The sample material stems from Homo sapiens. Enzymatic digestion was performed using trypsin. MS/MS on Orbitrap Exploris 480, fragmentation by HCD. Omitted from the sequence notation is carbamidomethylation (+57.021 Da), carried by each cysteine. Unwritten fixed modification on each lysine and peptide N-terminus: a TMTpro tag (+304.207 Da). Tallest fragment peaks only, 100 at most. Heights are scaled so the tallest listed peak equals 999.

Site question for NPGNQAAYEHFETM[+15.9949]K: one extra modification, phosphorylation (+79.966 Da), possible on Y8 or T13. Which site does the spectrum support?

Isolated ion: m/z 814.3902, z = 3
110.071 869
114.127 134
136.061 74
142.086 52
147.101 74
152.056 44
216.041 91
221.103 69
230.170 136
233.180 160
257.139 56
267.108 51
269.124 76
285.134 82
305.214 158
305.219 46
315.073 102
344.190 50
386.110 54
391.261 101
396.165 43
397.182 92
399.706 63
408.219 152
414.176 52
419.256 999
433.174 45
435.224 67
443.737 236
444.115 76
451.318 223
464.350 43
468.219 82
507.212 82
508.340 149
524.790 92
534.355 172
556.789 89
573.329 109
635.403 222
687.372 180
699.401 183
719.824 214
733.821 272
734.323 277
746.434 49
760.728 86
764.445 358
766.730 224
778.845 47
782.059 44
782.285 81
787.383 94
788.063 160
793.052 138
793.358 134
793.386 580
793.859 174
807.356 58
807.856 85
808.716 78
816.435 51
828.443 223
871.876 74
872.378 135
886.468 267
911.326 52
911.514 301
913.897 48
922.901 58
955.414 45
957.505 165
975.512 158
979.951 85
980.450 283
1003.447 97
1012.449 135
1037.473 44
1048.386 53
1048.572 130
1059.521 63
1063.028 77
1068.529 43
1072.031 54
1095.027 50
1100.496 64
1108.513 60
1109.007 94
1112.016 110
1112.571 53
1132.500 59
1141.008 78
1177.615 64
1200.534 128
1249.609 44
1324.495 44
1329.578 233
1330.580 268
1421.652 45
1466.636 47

Putting the modification on Y8 matches y3 at 699.401, y4 at 828.443 and b9 at 1329.578; putting it on T13 does not. The modification is on Y8: NPGNQAAY[+79.9663]EHFETM[+15.9949]K.

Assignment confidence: 0.99
Fragment assignments: 451.318 is y1, 699.401 is y3, 828.443 is y4, 975.512 is y5, 1112.571 is y6, 556.789 is y6(2+), 419.256 is b1, 573.329 is b3, 687.372 is b4, 886.468 is b6, 957.505 is b7, 1200.534 is b8, 1329.578 is b9, 1466.636 is b10, 733.821 is b10(2+), 807.356 is b11(2+), 871.876 is b12(2+), 534.355 is y2-CH4SO, 635.403 is y3-CH4SO, 764.445 is y4-CH4SO, 911.514 is y5-CH4SO, 1048.572 is y6-CH4SO, 524.790 is y6-CH4SO(2+), 1177.615 is y7-CH4SO, 391.261 is a1, 793.052 is prec-CH4SO(3+), 808.716 is prec-NH3(3+), 269.124 is int. PGN, 386.110 is int. AAY[+79.9663], 396.165 is int. EHF-H2O, 397.182 is int. PGNQ, 414.176 is int. EHF, 444.115 is int. AY[+79.9663]E, 468.219 is int. PGNQA, 110.071 is immonium H, 216.041 is immonium Y(ph), 305.214 is intact tag, 734.323 is b10(2+) 13C, 807.856 is b11(2+) 13C, 872.378 is b12(2+) 13C, 1330.580 is b9 13C